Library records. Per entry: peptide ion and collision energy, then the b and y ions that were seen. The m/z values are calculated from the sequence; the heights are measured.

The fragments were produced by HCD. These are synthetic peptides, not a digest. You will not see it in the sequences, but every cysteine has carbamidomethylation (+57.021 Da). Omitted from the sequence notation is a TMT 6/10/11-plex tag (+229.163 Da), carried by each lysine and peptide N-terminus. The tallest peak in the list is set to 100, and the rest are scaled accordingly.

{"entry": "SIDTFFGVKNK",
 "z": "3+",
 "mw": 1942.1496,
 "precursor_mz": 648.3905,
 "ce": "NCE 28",
 "masses": [317.202,376.276,424.292,430.286,473.826,490.319,502.337,545.313,575.871,646.361,699.929,727.426,757.443,784.448,793.429,813.985,847.577],
 "heights": [12,15,16,7,9,14,23,55,16,8,100,17,12,8,15,14,5],
 "annotation": ["b1","y1","y3^2","b2","y4^2","y2","y5^2","b3","y6^2","b4","y8^2","b9^2","y9^2","b10^2","b5","y10^2","y3"]}

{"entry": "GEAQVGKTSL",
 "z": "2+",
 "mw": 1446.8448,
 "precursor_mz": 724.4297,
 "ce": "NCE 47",
 "masses": [219.134,287.192,416.234,487.271,564.843,615.330,658.882,677.440,714.398,734.461,771.420,833.529,961.588,1032.625],
 "heights": [2,33,88,59,6,100,1,6,19,19,15,7,2,2],
 "annotation": ["y2","b1","b2","b3","b7^2","b4","b9^2","y4","b5","y5","b6","y6","y7","y8"]}

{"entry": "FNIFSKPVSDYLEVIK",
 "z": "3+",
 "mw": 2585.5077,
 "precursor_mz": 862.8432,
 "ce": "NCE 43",
 "masses": [376.276,377.239,489.360,491.282,588.428,598.366,604.366,646.892,696.426,717.471,739.942,751.434,797.456,830.555,838.466,875.032,878.987,918.548,935.529,992.082,993.618,1000.051,1049.585,1106.127,1108.645,1195.724,1294.746,1391.798],
 "heights": [100,40,54,78,34,37,38,3,10,22,3,26,55,9,16,2,12,1,10,3,12,14,2,1,3,9,2,7],
 "annotation": ["y1","b1","y2","b2","y3","b6^2","b3","b7^2","b8^2","y4","b9^2","b4","b10^2","y5","b5","y11^2","b11^2","y12^2","b12^2","y13^2","y6","b13^2","b14^2","b15^2","y7","b6","y9","y10"]}

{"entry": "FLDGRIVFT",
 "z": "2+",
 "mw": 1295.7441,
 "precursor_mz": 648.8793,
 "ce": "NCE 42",
 "masses": [120.066,267.134,377.239,409.740,466.282,490.323,515.816,589.350,605.350,662.371,692.409,807.436,920.520],
 "heights": [5,8,41,56,8,35,8,3,88,18,100,19,18],
 "annotation": ["y1","y2","b1","b5^2","b6^2","b2","b7^2","b8^2","b3","b4","y6","y7","y8"]}

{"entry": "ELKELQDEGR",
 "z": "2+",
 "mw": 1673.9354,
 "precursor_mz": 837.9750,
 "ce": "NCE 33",
 "masses": [175.119,232.140,359.213,361.183,472.297,476.210,604.269,657.887,658.872,717.353,722.408,750.919,846.395,958.597,1199.740,1314.767,1316.737,1443.810,1500.831],
 "heights": [17,33,13,100,6,4,5,20,21,19,6,12,6,16,6,49,12,6,12],
 "annotation": ["y1","y2","b1","y3","b2","y4","y5","b7^2","y9^2","y6","b8^2","b9^2","y7","b4","b6","b7","y9","b8","b9"]}

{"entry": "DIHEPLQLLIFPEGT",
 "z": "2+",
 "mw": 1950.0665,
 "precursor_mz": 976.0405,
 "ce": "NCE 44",
 "masses": [120.066,177.087,306.130,345.197,403.182,458.281,531.793,550.251,588.335,595.340,724.383,821.435,934.520,1062.578,1175.662,1288.746],
 "heights": [5,1,4,57,25,52,92,4,14,63,100,6,11,10,4,1],
 "annotation": ["y1","y2","y3","b1","y4","b2","b7^2","y5","b8^2","b3","b4","b5","b6","b7","b8","b9"]}

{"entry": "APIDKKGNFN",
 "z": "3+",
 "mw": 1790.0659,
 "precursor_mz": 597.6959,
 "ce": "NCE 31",
 "masses": [133.061,280.129,301.207,492.318,511.344,583.358,626.371,640.872,670.947,745.940,756.479,808.451],
 "heights": [4,1,55,4,3,100,43,3,1,45,3,11],
 "annotation": ["y1","y2","b1","b5^2","b3","y6^2","b4","y7^2","b6^2","y9^2","b8^2","y5"]}

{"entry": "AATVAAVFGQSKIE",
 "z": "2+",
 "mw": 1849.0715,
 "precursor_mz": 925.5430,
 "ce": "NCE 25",
 "masses": [301.207,372.244,473.292,572.361,618.402,643.398,705.434,714.435,795.474,813.503,833.493,852.016,890.514,960.572,1017.593,1037.583,1136.651,1207.688,1278.725,1377.794,1478.842],
 "heights": [16,19,21,43,9,33,12,29,56,43,6,100,32,18,3,27,10,9,10,2,2],
 "annotation": ["b1","b2","b3","b4","y3","b5","y4","b6","b12^2","b7","y5","b13^2","y6","b8","b9","y7","y8","y9","y10","y11","y12"]}

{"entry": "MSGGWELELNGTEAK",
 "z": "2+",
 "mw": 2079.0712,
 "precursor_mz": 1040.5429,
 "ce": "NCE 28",
 "masses": [361.211,376.276,447.313,448.243,505.264,562.286,576.355,677.403,734.425,748.365,848.468,860.441,877.408,961.552,990.492,1090.594,1119.534,1203.678,1232.618,1332.721,1346.661,1403.683,1504.730,1518.800,1575.822,1632.843,1633.773,1704.810,1719.875],
 "heights": [73,80,100,40,24,27,33,14,57,39,63,4,71,70,45,43,66,41,35,21,21,6,4,6,7,8,20,10,12],
 "annotation": ["b1","y1","y2","b2","b3","b4","y3","y4","y5","b5","y6","y14^2","b6","y7","b7","y8","b8","y9","b9","y10","b10","b11","b12","y11","y12","y13","b13","b14","y14"]}

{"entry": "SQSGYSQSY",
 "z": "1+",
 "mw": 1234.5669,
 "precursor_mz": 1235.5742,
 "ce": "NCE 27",
 "masses": [317.202,397.172,445.261,532.293,589.314,647.267,752.378,839.410,919.379,967.468,1054.500],
 "heights": [10,1,36,35,28,1,88,62,8,100,82],
 "annotation": ["b1","y3","b2","b3","b4","y5","b5","b6","y8","b7","b8"]}

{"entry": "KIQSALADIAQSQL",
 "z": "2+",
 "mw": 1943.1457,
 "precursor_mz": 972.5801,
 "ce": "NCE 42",
 "masses": [132.102,260.160,585.884,587.428,643.398,699.940,700.512,735.458,828.571,915.603,986.640,1099.724,1170.761,1285.788,1398.872],
 "heights": [2,2,13,19,100,5,6,2,6,5,8,4,3,15,1],
 "annotation": ["y1","y2","b7^2","b1","b8^2","b9^2","b2","b10^2","b3","b4","b5","b6","b7","b8","b9"]}

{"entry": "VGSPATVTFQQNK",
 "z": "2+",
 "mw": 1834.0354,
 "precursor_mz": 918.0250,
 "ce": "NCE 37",
 "masses": [329.239,376.276,386.260,473.292,490.319,618.377,641.382,742.430,746.436,841.498,893.504,942.546,994.552,1089.614,1093.620,1194.668,1217.673,1265.705,1345.731,1362.758,1449.790,1459.774,1506.811],
 "heights": [62,51,56,100,50,44,35,52,34,33,30,26,44,11,13,11,11,4,11,27,4,5,15],
 "annotation": ["b1","y1","b2","b3","y2","y3","b5","b6","y4","b7","y5","b8","y6","b9","y7","y8","b10","y9","b11","y10","y11","b12","y12"]}

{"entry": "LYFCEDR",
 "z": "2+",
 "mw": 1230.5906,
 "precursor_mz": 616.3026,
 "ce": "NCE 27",
 "masses": [175.119,290.146,343.254,419.188,506.318,579.219,653.386,726.288,813.417,889.351,942.459,1057.486],
 "heights": [100,77,27,1,13,2,11,3,4,6,8,7],
 "annotation": ["y1","y2","b1","y3","b2","y4","b3","y5","b4","y6","b5","b6"]}